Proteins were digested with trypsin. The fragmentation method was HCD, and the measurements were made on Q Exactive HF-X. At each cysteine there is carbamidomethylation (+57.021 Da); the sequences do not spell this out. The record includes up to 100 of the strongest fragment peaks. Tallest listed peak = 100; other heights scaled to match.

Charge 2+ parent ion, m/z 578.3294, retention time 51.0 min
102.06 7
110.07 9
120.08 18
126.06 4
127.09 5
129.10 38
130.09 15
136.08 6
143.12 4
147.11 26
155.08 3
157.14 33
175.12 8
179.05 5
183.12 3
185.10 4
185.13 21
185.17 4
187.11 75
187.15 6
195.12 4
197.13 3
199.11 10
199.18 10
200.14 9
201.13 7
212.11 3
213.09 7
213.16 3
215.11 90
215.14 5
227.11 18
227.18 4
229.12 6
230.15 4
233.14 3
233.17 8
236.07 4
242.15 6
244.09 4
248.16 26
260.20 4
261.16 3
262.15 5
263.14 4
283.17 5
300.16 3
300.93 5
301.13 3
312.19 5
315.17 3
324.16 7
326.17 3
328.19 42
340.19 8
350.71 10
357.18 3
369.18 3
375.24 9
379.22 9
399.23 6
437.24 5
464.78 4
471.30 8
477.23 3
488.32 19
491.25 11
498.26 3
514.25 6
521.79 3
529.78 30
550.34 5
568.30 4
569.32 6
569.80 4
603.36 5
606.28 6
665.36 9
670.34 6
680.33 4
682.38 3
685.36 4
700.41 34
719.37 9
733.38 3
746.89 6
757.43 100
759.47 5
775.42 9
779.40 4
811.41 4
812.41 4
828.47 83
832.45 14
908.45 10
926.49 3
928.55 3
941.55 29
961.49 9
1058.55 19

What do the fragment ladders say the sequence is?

In neutral form, the 2+ precursor at m/z 578.3294 has a mass of 1154.644 Da.

With water plus a proton (19.018) as the starting point, the y ladder from the C-terminus reads:
y1 175.12: +156.10 = R
y2 262.15: +87.03 = S
y3 375.24: +113.09 = L/I
y4 488.32: +113.08 = L/I
y5 603.36: +115.04 = D
y6 700.41: +97.05 = P
y7 757.43: +57.02 = G
y8 828.47: +71.04 = A
y9 941.55: +113.08 = L/I
Delta (MH+ - last y): 214.10 = a gap that could be D + V

b ions read from the N-terminal end; the starting point is a proton (1.007):
b2 215.11: +214.10 = a gap that could be D + V
b3 328.19: +113.08 = L/I
b4 399.23: +71.04 = A

Reading, N- to C-terminus: [214.10]LAGPDLLSR (unresolved stretches are given as masses). Read L as L or I.

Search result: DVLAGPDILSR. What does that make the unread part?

214.10: DV, 214.095 by calculation
Its calculated mass is 1154.630 Da, and the precursor gives 1154.644.

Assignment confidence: 99%
Marked peaks:
y7	757.43
b2	215.11
y8	828.47
a2	187.11
b3	328.19
y6	700.41
internal LA-CO	157.14
y9	941.55
internal LA	185.13
y4	488.32
y6²⁺	350.71
internal IL-CO	199.18
y3	375.24
y7²⁺	379.22
y1	175.12
y4-NH3	471.30
internal LS	201.13
internal PD	213.09
b4	399.23
internal DI	229.12
internal LAG	242.15
internal GP-CO	127.09
y5	603.36
y2	262.15
internal IL	227.18
internal PD-CO	185.10
internal VL-CO	185.17
internal VL	213.16
internal PDI	326.17
internal LS-H2O	183.12
internal GP	155.08